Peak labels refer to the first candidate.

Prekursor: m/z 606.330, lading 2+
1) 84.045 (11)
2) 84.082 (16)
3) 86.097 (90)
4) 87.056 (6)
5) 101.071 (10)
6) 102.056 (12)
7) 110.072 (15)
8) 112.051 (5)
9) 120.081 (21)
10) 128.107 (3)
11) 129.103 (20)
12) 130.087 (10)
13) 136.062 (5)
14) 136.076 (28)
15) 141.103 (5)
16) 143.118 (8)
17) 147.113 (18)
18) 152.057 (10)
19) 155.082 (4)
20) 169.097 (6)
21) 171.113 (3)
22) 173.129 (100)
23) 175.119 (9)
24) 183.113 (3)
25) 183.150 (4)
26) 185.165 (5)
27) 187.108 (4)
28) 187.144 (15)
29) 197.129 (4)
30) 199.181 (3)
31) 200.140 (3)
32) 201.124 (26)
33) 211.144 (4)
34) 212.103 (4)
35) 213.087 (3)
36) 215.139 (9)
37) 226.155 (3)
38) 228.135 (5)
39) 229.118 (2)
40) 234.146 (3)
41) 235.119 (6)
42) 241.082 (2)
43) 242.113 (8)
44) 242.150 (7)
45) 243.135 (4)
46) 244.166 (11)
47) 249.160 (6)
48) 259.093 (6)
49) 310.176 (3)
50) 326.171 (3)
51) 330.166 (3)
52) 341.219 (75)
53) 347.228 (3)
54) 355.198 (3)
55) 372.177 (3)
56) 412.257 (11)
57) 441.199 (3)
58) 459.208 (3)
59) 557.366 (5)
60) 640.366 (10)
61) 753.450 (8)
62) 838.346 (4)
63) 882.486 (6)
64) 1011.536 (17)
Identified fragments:
173.129 a(2)
86.097 L/I immonium
136.076 Y immonium
201.124 b(2)
129.103 y(1)-H2O
147.113 y(1)
1011.536 y(8)
84.082 K-NH3 immonium
187.144 TI-CO internal
102.056 E immonium
84.045 E-H2O immonium
130.087 y(1)-NH3
215.139 TI internal
753.450 y(6)
259.093 EE internal
882.486 y(7)
197.129 TI-H2O internal
243.135 LE internal
441.199 b(4)-H2O
330.166 b(3)
372.177 LEE internal
459.208 b(4)
183.113 b(2)-H2O
241.082 EE-H2O internal
Peptide: SLEEKYTTIK
P(correct): 0.50
Runners-up: something unlisted (0.50)

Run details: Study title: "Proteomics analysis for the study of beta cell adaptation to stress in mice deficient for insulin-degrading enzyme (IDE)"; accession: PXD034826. The specimen is from Mus musculus. The peptides result from digestion with trypsin. Instrument: timsTOF. Multiply charged fragments may be listed at their singly charged m/z, since the data were charge-deconvoluted.